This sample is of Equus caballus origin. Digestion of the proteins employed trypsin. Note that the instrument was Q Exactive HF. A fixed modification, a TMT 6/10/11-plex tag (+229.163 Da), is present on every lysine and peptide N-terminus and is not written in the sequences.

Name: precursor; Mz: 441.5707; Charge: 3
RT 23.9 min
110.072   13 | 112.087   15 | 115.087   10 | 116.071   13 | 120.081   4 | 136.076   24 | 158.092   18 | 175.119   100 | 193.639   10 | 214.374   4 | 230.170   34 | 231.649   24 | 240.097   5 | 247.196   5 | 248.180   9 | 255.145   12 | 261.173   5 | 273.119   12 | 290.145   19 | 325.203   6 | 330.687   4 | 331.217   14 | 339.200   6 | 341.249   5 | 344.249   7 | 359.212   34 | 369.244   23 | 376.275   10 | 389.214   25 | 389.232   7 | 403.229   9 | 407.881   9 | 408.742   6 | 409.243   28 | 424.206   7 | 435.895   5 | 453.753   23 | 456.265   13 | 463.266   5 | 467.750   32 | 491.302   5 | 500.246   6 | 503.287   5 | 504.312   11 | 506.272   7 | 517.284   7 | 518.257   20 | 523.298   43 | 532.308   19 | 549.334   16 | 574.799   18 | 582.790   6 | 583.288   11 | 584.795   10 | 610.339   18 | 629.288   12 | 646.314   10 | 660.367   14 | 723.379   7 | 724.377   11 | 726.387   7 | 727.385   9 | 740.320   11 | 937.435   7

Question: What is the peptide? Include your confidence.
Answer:
  RYQQEVDR: almost certain

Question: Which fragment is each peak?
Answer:
mz,ion
112.087,imm R-17
136.076,imm Y
158.092,y1-17
175.119,y1
193.639,b1^2+
230.170,intact tag
273.119,y2-17
290.145,y2
330.687,b3-17^2+
339.200,b3^2+
389.214,y3
403.229,b4^2+
435.895,prec-17^3+
467.750,b5^2+
500.246,y4-18
517.284,b6^2+
518.257,y4
532.308,b2-17
549.334,b2
574.799,b7^2+
629.288,y5-17
646.314,y5
660.367,b3-17
937.435,y7

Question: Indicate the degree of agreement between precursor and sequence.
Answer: The deviation from the calculated m/z of 441.5720 is -2.9 ppm.

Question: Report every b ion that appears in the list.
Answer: b1, b2, b3, b4, b5, b6 and b7.

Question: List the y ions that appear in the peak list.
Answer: y1, y2, y3, y4, y5 and y7.

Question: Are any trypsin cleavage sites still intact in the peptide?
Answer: 1 left uncut: after R1.